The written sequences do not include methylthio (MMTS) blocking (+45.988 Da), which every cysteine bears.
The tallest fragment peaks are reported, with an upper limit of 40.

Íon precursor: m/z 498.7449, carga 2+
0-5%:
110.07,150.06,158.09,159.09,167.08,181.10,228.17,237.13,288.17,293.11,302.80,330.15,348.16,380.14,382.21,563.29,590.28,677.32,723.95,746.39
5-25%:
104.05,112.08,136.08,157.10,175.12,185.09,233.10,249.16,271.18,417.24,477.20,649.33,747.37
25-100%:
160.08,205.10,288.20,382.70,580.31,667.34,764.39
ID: MTPSYEIR
Probability: 99%
Competing matches: none close
Chemical formula: C43H69N11O14S
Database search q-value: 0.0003
Source protein: ATP-dependent RNA helicase A (DHX9, Q08211)
Residues: 17-24
Precursor neutral mass: 995.475 Da
Fragment annotation: 104.05 -> imm. M, 136.08 -> imm. Y, 157.10 -> internal-PS-CO, 158.09 -> y1-NH3, 167.08 -> internal-PS-H2O, 175.12 -> y1, 185.09 -> internal-PS, 205.10 -> a2, 233.10 -> b2, 271.18 -> y2-NH3, 288.20 -> y2, 293.11 -> internal-YE, 330.15 -> b3, 348.16 -> internal-PSY, 380.14 -> internal-SYE, 382.70 -> y6 2+, 417.24 -> y3, 477.20 -> internal-PSYE, 563.29 -> y4-NH3, 580.31 -> y4, 590.28 -> internal-PSYEI, 649.33 -> y5-H2O, 667.34 -> y5, 746.39 -> y6-H2O, 764.39 -> y6

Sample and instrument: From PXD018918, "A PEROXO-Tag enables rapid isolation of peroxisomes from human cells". The sample is from Homo sapiens. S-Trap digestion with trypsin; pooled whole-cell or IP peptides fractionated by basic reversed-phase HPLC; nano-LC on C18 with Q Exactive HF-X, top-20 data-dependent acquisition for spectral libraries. Sample conditions: strain: HEK293T; material: whole-cell lysate; extract: none (whole-cell digest); pool: Control-PEROXO and HA-PEROXO cells combined, high pH fractionated. The protein sample was treated with trypsin for digestion. The measurements were made on Q Exactive HF-X.